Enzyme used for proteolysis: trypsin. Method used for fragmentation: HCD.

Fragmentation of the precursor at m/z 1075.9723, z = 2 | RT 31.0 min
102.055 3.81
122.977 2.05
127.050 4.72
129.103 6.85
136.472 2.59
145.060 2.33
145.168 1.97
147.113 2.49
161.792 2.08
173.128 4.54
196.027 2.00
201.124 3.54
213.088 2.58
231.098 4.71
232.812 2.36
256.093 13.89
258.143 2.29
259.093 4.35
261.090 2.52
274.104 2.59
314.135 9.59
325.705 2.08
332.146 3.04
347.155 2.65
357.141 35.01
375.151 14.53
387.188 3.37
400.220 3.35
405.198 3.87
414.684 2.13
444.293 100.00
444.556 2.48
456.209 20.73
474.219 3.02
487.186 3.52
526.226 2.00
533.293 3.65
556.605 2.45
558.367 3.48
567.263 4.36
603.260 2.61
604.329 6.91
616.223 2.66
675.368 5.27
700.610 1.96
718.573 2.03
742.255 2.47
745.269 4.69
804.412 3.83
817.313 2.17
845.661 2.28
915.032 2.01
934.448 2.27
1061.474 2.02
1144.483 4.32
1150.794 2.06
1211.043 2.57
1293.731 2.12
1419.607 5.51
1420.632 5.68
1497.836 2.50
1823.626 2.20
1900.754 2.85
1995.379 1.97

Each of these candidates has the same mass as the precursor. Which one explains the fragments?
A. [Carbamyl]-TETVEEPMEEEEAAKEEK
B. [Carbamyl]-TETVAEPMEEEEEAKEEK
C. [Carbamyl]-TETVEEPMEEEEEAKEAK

Selected: A, [Carbamyl]-TETVEEPMEEEEAAKEEK. b and y ions with a match: 11 for A, 8 for B and 9 for C.

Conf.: high, 99%
Peak annotations:
- 102.06: immonium E
- 129.10: y_1-18
- 145.06: b_1
- 147.11: y_1
- 256.09: b_2-18
- 258.14: y_2-18
- 274.10: b_2
- 347.16: a_3
- 357.14: b_3-18
- 375.15: b_3
- 387.19: y_3-18
- 400.22: int. EAAK
- 405.20: y_3
- 456.21: b_4-18
- 474.22: b_4
- 487.19: int. EEPM
- 533.29: y_4
- 603.26: b_5
- 604.33: y_5
- 675.37: y_6
- 745.27: int. PMEEEE
- 804.41: y_7